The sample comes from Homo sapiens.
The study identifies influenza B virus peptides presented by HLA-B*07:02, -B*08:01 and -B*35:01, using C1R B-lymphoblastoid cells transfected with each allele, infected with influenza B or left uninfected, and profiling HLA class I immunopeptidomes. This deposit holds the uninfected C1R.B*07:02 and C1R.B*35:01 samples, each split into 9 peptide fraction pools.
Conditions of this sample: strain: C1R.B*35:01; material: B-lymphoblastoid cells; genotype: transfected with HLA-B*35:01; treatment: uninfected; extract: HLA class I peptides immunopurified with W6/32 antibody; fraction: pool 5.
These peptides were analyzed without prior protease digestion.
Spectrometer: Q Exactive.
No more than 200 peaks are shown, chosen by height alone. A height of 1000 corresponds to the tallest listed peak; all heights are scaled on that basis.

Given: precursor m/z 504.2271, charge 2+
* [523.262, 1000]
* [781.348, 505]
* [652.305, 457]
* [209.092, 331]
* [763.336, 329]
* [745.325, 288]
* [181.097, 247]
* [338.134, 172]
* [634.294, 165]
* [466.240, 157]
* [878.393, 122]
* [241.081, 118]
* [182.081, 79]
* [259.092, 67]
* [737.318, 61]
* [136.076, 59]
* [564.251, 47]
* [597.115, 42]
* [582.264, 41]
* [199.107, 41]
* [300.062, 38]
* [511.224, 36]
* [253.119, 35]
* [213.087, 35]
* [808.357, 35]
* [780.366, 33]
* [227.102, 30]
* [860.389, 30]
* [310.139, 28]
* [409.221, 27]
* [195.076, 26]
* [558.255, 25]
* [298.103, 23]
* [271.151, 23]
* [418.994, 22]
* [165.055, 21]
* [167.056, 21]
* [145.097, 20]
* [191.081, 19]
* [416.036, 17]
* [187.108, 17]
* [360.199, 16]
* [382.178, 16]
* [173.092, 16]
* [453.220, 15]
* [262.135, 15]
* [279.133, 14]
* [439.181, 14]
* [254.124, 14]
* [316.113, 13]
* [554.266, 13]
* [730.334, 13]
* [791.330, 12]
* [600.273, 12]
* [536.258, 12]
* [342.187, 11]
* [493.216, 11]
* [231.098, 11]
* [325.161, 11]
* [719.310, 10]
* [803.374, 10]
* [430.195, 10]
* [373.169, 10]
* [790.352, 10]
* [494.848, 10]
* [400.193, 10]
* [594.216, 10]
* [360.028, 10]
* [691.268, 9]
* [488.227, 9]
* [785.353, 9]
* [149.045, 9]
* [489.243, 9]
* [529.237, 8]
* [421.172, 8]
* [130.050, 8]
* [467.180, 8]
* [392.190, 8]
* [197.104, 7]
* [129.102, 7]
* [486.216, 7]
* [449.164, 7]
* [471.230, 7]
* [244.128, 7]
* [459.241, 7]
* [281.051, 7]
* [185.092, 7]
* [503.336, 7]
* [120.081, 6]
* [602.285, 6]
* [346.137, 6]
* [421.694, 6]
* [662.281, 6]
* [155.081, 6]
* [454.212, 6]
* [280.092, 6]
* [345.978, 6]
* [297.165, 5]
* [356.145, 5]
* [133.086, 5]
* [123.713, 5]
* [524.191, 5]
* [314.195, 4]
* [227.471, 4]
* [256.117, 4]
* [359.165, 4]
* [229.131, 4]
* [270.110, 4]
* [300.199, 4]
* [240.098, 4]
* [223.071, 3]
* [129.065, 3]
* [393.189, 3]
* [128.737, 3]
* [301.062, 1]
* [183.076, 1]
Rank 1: EPEEGGRAY - confident
Modified residues: none | Molecular formula: C42H62N12O17 | Calculated monoisotopic mass: 1006.4356 Da | Intensity explained: 72% | Backbone bonds with an ion: 8 of 8 | Protein's organism: Homo sapiens | Measured neutral mass: 1006.440 Da
Assigned peaks: Y immonium (136.076), y1 (182.081), a2 (199.107), b2-H2O (209.092), b2 (227.102), internal-EE-CO (231.098), internal-EE-H2O (241.081), y2 (253.119), y2 13C (254.124), internal-EE (259.092), y5++ (262.135), internal-GGR (271.151), internal-EEG-H2O (298.103), internal-EEG (316.113), b3-H2O (338.134), internal-GGRA (342.187), b3 (356.145), y3-NH3 (392.190), internal-EGGR (400.193), y3 (409.221), y4 (466.240), b4-H2O (467.180), y5 (523.262), y6-H2O (634.294), y6 (652.305), b7-H2O (737.318), y7-H2O (763.336), y7 (781.348), b8-H2O (808.357), y8-H2O (860.389), y8 (878.393)